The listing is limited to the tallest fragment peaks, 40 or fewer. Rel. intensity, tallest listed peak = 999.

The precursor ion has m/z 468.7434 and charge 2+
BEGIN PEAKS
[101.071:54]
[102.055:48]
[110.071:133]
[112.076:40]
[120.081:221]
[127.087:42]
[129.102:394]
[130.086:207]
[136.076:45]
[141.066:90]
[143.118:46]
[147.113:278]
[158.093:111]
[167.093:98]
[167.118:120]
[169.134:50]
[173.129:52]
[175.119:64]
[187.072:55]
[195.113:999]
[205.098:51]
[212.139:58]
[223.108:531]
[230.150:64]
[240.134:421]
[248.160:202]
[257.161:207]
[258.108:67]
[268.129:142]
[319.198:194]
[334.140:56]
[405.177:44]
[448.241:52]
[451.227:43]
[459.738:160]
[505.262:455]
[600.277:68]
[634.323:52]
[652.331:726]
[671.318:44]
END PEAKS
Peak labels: y6 at 652.331; y5 at 505.262; y1-H2O at 129.102; y1 at 147.113; imm. F at 120.081; a2 at 257.161; y1-NH3 at 130.086; y2 at 248.160; y3 at 319.198; precursor-H2O^2+ at 459.738; b2-NH3 at 268.129; a1 at 158.093; b5-H2O at 600.277; GEA internal at 258.108; y2-H2O at 230.150; FGE internal at 334.140; GE internal at 187.072; imm. Q at 101.071; y6-H2O at 634.323; y4 at 448.241; FG internal at 205.098; imm. E at 102.055; b6-H2O at 671.318; FGEA internal at 405.177
Peptide call: [Carbamidomethyl]-QVFGEATK
Posterior probability: 0.70
Measured neutral mass: 935.472 Da

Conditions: Material from Homo sapiens was analysed. Sample details: material: skin stratum corneum (tape strip); clinical group: normal skin. Enzymatic digestion was performed using trypsin. The measurements used Q Exactive as the mass spectrometer and HCD for fragmentation.